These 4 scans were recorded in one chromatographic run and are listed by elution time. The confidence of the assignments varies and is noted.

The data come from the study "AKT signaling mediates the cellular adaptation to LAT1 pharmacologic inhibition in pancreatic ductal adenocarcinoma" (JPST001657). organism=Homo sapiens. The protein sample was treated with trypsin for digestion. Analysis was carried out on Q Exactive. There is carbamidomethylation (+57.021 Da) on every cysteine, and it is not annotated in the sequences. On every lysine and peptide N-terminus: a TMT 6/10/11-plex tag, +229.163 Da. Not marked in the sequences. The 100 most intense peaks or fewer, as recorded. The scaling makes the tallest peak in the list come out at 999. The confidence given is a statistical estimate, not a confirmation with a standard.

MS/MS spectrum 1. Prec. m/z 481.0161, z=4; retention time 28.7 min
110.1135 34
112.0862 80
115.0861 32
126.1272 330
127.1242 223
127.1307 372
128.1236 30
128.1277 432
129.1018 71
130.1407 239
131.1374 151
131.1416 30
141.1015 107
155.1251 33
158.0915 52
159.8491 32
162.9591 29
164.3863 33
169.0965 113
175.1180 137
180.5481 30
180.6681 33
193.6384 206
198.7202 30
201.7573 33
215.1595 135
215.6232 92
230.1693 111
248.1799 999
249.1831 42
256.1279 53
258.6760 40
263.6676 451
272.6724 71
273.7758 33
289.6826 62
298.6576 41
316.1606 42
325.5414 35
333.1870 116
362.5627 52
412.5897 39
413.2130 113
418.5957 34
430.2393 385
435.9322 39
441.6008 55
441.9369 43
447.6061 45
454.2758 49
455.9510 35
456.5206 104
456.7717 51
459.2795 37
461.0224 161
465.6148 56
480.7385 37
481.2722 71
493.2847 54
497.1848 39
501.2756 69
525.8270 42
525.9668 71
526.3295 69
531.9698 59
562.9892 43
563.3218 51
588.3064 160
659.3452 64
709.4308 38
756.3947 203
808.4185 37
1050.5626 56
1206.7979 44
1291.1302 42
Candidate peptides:
#1 RAS[Phospho]PSKPASAPASR: 95%
Elemental formula: C73[13C]8H140N23[15N]2O26P
Monoisotopic mass: 1920.0348 Da
Neutral mass: 1920.035 Da
Fragment assignments: R-NH3 immonium = 112.0862; tag reporter = 126.1272; tag reporter = 127.1242; tag reporter = 127.1307; tag reporter = 128.1236; tag reporter = 128.1277; tag reporter = 130.1407; tag reporter = 131.1374; tag reporter = 131.1416; y1-NH3 = 158.0915; y1 = 175.1180; b1 2+ = 193.6384; y4 2+ = 215.6232; cleaved tag = 230.1693; int PAS = 256.1279; b3-H3PO4 2+ = 263.6676; y3-NH3 = 316.1606; y3 = 333.1870; y4-NH3 = 413.2130; y4 = 430.2393; precursor-H3PO4 4+ = 456.5206; precursor-H3PO4 4+ 13C = 456.7717; y5 = 501.2756; b3-H3PO4 = 526.3295; y6 = 588.3064; y7 = 659.3452; y8 = 756.3947

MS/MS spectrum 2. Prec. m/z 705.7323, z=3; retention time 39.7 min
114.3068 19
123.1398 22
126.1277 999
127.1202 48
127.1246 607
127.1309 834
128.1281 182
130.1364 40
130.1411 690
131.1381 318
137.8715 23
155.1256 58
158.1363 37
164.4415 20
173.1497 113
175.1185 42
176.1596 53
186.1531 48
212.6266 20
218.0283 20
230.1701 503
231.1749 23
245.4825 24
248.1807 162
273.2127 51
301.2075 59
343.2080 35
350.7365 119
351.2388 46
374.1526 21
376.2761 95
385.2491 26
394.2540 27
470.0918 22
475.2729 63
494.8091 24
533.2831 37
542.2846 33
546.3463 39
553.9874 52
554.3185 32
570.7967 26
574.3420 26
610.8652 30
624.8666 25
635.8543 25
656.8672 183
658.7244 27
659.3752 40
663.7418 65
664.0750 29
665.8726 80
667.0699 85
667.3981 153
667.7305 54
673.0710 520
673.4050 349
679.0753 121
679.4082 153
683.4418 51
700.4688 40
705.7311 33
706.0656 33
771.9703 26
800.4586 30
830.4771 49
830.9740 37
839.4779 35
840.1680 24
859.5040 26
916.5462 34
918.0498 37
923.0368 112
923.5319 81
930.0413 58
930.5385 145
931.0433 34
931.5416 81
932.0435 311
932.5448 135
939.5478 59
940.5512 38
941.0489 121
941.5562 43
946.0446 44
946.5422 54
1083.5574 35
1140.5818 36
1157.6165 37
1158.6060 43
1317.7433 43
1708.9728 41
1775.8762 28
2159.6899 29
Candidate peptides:
#1 ASSVS[Phospho]TKESPARK: 45%
#2 ASSVSTKES[Phospho]PARK: 30%
#3 ASSVST[Phospho]KESPARK: 25%
Localization is not certain.
Neutral mass: 2114.175 Da
Fragment assignments under the best match: tag reporter = 126.1277; tag reporter = 127.1202; tag reporter = 127.1246; tag reporter = 127.1309; tag reporter = 128.1281; tag reporter = 130.1364; tag reporter = 130.1411; tag reporter = 131.1381; cleaved tag = 230.1701; cleaved tag 13C = 231.1749; a1 = 273.2127; b1 = 301.2075; y4 2+ = 350.7365; y4 2+ 13C = 351.2388; y1 = 376.2761; y5-H2O 2+ = 385.2491; y5 2+ = 394.2540; b3 = 475.2729; a4 = 546.3463; b4 = 574.3420; b9-H3PO4 2+ = 659.3752; precursor-H3PO4 3+ = 673.0710; precursor-H3PO4 3+ 13C = 673.4050; y4-NH3 = 683.4418; y4 = 700.4688; precursor 3+ = 705.7311; precursor 3+ 13C = 706.0656; y10-H3PO4 2+ = 771.9703; y6 = 916.5462; b9-H3PO4 = 1317.7433

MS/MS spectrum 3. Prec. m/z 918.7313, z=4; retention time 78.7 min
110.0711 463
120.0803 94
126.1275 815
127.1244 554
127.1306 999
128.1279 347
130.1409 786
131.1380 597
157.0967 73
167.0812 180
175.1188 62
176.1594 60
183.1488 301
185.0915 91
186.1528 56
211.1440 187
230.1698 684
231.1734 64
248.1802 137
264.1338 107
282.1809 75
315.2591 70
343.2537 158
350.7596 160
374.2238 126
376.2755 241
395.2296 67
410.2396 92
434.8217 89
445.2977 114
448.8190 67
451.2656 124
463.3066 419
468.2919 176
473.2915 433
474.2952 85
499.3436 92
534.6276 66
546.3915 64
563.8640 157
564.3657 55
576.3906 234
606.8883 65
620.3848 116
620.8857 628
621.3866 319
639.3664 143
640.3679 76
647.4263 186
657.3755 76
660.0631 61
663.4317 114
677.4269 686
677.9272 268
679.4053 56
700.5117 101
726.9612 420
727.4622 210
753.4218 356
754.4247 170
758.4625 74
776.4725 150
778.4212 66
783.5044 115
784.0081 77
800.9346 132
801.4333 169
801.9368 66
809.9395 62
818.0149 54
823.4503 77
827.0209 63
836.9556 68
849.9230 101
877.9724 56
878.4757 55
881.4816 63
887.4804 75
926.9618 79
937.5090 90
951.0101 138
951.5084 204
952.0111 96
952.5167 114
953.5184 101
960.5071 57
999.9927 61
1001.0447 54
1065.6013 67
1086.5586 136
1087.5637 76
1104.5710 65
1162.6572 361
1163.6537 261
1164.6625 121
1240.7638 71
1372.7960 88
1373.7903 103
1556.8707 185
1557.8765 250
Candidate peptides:
#1 IKPVTENLVLSSHTGFCQSS[Phospho]GDEALSK: 30%
#2 IKPVTENLVLSSHTGFCQS[Phospho]SGDEALSK: 20%
#3 IKPVTENLVLS[Phospho]SHTGFCQSSGDEALSK: 15%
#4 IKPVTENLVLSS[Phospho]HTGFCQSSGDEALSK: 15%
Localization is not certain.
Neutral mass: 3670.896 Da
Fragment assignments under the best match: H immonium = 110.0711; F immonium = 120.0803; tag reporter = 126.1275; tag reporter = 127.1244; tag reporter = 127.1306; tag reporter = 128.1279; tag reporter = 130.1409; tag reporter = 131.1380; cleaved tag = 230.1698; cleaved tag 13C = 231.1734; a1 = 315.2591; b1 = 343.2537; b2 2+ = 350.7596; y1 = 376.2755; y2-H2O = 445.2977; b4 2+ = 448.8190; y2 = 463.3066; b5 2+ = 499.3436; b6 2+ = 563.8640; b6 2+ 13C = 564.3657; y3 = 576.3906; b7 2+ = 620.8857; b7 2+ 13C = 621.3866; y4 = 647.4263; b14 3+ = 660.0631; b8 2+ = 677.4269; b8 2+ 13C = 677.9272; b2 = 700.5117; b9 2+ = 726.9612; b9 2+ 13C = 727.4622; y5-H2O = 758.4625; y5 = 776.4725; b10 2+ = 783.5044; b10 2+ 13C = 784.0081; b11-H2O 2+ = 818.0149; b11 2+ = 827.0209; y9-H3PO4 = 1104.5710; b7 = 1240.7638

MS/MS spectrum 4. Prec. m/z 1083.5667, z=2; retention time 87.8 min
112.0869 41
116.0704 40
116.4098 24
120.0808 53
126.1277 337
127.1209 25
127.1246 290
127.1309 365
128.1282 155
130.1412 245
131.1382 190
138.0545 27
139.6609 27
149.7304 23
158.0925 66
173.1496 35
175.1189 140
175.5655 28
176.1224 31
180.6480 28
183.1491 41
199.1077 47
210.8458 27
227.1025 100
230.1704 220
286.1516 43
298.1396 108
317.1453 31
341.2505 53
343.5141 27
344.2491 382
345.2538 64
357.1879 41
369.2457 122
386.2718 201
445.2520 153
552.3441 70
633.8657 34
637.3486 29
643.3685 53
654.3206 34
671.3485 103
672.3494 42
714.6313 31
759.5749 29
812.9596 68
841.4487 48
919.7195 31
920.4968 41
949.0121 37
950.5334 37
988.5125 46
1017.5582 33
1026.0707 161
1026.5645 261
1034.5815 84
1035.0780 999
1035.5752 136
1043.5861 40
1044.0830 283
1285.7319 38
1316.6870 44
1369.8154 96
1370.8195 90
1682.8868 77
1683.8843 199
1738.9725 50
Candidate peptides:
#1 RPS[Phospho]SLQSLFGLPEAAGAR: 70%
#2 RPSS[Phospho]LQSLFGLPEAAGAR: 15%
Localization is not certain.
Neutral mass: 2165.119 Da
Fragment assignments under the best match: R-NH3 immonium = 112.0869; F immonium = 120.0808; tag reporter = 126.1277; tag reporter = 127.1209; tag reporter = 127.1246; tag reporter = 127.1309; tag reporter = 128.1282; tag reporter = 130.1412; tag reporter = 131.1382; y1-NH3 = 158.0925; y1 = 175.1189; y1 13C = 176.1224; cleaved tag = 230.1704; y3-NH3 = 286.1516; int PEA = 298.1396; y4-NH3 = 357.1879; b1 = 386.2718; y5 = 445.2520; b3-H3PO4 = 552.3441; y7-NH3 = 654.3206; y7 = 671.3485; y7 13C = 672.3494; y9 = 841.4487; y10 = 988.5125; precursor-H3PO4 2+ = 1034.5815; y13 = 1316.6870; y17-H3PO4 = 1682.8868